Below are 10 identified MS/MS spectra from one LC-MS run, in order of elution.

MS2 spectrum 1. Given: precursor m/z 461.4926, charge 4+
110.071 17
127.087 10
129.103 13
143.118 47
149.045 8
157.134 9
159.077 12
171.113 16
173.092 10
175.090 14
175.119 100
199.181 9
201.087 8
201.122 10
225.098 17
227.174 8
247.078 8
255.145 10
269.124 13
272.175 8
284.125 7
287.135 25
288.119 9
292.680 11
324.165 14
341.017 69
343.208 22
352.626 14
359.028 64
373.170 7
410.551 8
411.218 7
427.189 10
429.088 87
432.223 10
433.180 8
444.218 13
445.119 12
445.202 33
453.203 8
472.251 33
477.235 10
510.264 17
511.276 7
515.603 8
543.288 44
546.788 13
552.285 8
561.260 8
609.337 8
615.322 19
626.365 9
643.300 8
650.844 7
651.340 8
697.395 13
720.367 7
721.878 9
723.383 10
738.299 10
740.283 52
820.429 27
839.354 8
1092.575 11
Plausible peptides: {"AVETAAAHGSKPNVYATR": "99%"}
Annotation: 175.119 y1; 510.264 y4; 609.337 y5; 723.383 y6; 820.429 y7; 1092.575 y10; 546.788 y10^2; 615.322 y11^2; 410.551 y11^3; 650.844 y12^2; 721.878 y14^2; 171.113 b2; 543.288 b6; 552.285 b12-NH3^2; 143.118 a2; 373.170 internal ETAA; 110.071 immonium H; 651.340 y12^2 13C

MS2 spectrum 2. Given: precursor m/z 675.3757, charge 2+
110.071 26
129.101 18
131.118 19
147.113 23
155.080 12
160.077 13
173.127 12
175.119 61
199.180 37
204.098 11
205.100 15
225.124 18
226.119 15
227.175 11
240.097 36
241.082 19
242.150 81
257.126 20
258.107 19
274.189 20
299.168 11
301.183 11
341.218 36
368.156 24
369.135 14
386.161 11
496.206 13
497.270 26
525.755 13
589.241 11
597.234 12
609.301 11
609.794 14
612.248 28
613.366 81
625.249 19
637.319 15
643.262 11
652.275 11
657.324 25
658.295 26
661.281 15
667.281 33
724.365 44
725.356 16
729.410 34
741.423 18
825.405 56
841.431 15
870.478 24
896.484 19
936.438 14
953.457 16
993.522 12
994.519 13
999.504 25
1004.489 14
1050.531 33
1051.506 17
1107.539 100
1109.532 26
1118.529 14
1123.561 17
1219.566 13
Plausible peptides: {"LIEGAHPGSLVEK": "90%"}
Annotation: 147.113 y1; 729.410 y7; 994.519 y10; 1123.561 y11; 227.175 b2; 129.101 y1-H2O; 199.180 a2; 110.071 immonium H

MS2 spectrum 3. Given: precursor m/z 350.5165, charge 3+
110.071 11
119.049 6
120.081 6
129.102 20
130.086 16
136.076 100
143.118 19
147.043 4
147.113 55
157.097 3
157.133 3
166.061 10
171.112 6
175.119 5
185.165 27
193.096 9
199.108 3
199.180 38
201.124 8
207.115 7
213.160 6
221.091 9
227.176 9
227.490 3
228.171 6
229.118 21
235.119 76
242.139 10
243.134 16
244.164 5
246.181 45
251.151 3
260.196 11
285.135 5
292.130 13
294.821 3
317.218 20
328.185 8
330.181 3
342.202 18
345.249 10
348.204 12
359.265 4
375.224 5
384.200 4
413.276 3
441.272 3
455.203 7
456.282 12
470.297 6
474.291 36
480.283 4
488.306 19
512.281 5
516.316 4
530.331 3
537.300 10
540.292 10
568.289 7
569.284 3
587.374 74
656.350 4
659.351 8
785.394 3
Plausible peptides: {"YAGVFHVEK": "98%"}
Annotation: 147.113 y1; 375.224 y3; 512.281 y4; 659.351 y5; 330.181 y5^2; 292.130 b3; 129.102 y1-H2O; 130.086 y1-NH3; 207.115 a2; 384.200 internal VFH; 110.071 immonium H; 120.081 immonium F; 136.076 immonium Y

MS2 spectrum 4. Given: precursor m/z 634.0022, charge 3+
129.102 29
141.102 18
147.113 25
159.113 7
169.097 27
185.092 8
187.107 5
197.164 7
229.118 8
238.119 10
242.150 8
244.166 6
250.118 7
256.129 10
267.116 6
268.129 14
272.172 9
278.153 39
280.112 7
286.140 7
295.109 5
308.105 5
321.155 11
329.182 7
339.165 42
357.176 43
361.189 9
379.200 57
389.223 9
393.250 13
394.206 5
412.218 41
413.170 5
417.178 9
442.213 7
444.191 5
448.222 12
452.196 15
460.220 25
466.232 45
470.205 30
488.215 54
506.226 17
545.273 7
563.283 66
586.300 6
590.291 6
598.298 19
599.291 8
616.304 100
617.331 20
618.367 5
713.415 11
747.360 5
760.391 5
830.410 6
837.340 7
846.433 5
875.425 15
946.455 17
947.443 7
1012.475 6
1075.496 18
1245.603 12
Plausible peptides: {"KILNSVGIEADDDRLNK": "90%"}
Annotation: 147.113 y1; 760.391 y6; 875.425 y7; 946.455 y8; 1075.496 y9; 1245.603 y11; 129.102 y1-H2O

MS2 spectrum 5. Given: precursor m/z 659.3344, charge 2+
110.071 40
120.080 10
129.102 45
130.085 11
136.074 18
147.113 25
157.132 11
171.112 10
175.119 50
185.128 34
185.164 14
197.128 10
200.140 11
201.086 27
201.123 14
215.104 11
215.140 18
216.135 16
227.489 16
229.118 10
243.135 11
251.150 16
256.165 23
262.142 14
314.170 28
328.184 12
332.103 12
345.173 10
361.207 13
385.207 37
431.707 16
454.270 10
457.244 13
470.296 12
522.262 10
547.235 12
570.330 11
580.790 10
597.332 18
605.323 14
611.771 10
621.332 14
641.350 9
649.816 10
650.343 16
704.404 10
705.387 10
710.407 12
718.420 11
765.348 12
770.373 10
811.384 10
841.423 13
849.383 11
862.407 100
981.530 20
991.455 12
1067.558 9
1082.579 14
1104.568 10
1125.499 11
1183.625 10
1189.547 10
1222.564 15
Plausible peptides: {"KANYAVDAYFR": "90%"}
Annotation: 175.119 y1; 841.423 y7; 200.140 b2; 120.080 immonium F; 136.074 immonium Y

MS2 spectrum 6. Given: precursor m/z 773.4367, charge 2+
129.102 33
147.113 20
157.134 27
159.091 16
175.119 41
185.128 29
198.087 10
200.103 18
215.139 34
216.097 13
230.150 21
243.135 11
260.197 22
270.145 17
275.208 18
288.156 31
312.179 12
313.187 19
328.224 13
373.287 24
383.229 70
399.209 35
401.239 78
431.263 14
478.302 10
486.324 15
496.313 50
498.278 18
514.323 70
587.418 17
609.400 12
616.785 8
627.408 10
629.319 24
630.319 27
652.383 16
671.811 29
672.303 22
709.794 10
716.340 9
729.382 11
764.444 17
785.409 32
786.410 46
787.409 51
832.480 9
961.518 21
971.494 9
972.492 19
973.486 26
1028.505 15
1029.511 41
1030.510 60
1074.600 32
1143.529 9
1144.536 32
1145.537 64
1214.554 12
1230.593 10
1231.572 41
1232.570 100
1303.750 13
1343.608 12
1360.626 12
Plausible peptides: {"EITKLEEVLTDKK": "90%"}
Annotation: 147.113 y1; 275.208 y2; 832.480 y7; 961.518 y8; 1074.600 y9; 1303.750 y11; 652.383 y11^2; 243.135 b2; 129.102 y1-H2O; 215.139 a2; 764.444 precursor-H2O^2

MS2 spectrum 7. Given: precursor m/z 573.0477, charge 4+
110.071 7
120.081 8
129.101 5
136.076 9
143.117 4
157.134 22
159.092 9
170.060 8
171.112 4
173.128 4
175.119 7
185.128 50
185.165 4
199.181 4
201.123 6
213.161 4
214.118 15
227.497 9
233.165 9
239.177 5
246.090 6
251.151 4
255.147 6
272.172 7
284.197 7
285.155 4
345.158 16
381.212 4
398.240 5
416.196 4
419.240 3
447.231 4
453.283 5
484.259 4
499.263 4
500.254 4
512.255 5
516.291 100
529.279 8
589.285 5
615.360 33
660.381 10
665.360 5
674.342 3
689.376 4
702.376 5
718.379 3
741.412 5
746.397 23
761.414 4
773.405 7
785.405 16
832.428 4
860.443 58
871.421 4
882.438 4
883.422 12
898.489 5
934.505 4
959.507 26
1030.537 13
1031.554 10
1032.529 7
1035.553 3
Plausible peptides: {"GKENALMPNWLHLPVGYHGR": "90%"}
Annotation: 175.119 y1; 589.285 y5; 785.405 y7; 898.489 y8; 1035.553 y9; 773.405 y13^2; 110.071 immonium H; 136.076 immonium Y; 159.092 immonium W

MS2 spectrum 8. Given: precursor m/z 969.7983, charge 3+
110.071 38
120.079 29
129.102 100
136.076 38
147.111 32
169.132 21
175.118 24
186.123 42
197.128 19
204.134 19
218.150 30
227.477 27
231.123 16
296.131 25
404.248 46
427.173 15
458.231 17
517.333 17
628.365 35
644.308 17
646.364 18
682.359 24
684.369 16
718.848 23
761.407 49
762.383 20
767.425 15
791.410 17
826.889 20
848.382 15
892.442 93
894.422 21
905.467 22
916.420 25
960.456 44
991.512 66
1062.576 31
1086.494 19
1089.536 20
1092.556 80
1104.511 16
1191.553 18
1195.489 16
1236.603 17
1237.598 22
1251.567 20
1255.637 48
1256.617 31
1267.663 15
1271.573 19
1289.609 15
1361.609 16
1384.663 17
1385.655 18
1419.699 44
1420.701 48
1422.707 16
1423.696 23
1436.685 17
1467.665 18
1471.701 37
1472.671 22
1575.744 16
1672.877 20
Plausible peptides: {"GKPVYHFGNTSTFSEYTVMDEISVAK": "99%"}
Annotation: 147.111 y1; 218.150 y2; 404.248 y4; 517.333 y5; 646.364 y6; 761.407 y7; 892.442 y8; 991.512 y9; 1092.556 y10; 1255.637 y11; 1384.663 y12; 1471.701 y13; 186.123 b2; 682.359 b6; 1289.609 b12; 1436.685 b13; 718.848 b13^2; 826.889 b15^2; 129.102 y1-H2O; 628.365 y6-H2O; 1237.598 y11-H2O; 1104.511 y20-H2O^2; 169.132 internal PV-CO; 197.128 internal PV; 110.071 immonium H; 120.079 immonium F; 136.076 immonium Y; 1385.655 y12 13C

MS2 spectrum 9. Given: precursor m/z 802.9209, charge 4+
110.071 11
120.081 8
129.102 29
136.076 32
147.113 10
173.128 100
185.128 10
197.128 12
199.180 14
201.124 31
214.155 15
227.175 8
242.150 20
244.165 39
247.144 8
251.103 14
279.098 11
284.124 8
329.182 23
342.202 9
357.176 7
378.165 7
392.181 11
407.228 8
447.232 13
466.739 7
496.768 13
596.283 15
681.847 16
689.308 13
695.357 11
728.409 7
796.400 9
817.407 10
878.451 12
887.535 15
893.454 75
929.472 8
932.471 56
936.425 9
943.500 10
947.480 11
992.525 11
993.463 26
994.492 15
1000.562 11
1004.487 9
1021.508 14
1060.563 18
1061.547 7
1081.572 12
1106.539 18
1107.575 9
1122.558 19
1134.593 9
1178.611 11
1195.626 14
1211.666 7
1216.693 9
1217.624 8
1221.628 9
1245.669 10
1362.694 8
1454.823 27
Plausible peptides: {"SLQLDYVDLYIMHYPLALKPGEELYPK": "90%"}
Annotation: 147.113 y1; 244.165 y2; 407.228 y3; 932.471 y8; 466.739 y8^2; 1060.563 y9; 1454.823 y13; 943.500 y16^2; 1081.572 y18^2; 1195.626 y20^2; 201.124 b2; 329.182 b3; 796.400 b13^2; 129.102 y1-H2O; 817.407 y7-H2O; 173.128 a2; 185.128 internal LA; 214.155 internal LQ-CO; 242.150 internal LQ; 251.103 internal DY-CO; 279.098 internal DY; 284.124 internal PGE; 357.176 internal QLD; 378.165 internal DYV; 392.181 internal LDY; 110.071 immonium H; 136.076 immonium Y

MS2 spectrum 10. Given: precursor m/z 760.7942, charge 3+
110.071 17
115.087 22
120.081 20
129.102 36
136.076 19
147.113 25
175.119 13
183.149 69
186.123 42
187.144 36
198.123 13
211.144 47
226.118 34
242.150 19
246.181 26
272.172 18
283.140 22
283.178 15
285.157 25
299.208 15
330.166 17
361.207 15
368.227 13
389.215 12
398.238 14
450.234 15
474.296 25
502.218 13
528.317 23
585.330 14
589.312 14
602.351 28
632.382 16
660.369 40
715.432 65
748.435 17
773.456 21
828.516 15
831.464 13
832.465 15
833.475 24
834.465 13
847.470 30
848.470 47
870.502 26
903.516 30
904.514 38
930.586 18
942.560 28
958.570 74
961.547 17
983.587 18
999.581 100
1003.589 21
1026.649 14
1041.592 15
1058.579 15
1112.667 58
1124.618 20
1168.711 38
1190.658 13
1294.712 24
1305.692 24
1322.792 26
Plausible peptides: {"GKLPPGPTPLPILGNILQLDVK": "99%"}
Annotation: 147.113 y1; 246.181 y2; 361.207 y3; 474.296 y4; 602.351 y5; 715.432 y6; 828.516 y7; 942.560 y8; 999.581 y9; 1112.667 y10; 1322.792 y12; 186.123 b2; 299.208 b3; 748.435 b8; 958.570 b10; 528.317 b11^2; 1168.711 b12; 129.102 y1-H2O; 585.330 y5-NH3; 285.157 internal LGN; 398.238 internal ILGN; 450.234 internal PPGPT

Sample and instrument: The material is from Bos taurus. Sample details: strain: Holstein; material: rumen epithelium. The proteins underwent trypsin digestion. Mass spectrometer Q Exactive HF, fragmentation HCD.